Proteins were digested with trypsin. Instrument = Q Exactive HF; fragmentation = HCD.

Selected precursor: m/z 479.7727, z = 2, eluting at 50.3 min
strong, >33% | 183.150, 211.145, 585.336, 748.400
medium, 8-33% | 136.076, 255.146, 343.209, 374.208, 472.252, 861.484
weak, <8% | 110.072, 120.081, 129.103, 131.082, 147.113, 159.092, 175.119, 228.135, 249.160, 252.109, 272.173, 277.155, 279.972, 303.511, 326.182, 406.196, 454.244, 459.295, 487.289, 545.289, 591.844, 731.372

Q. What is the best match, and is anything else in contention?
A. PLYLEAPR
ID confidence: 0.99
Other contenders: -

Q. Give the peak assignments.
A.
175.119  y1
272.173  y2
343.209  y3
472.252  y4
585.336  y5
748.400  y6
861.484  y7
211.145  b2
374.208  b3
487.289  b4
255.146  y2-17
326.182  y3-17
454.244  y4-18
731.372  y6-17
183.150  a2
459.295  a4
249.160  int. LY-28
277.155  int. LY
406.196  int. YLE
136.076  immonium Y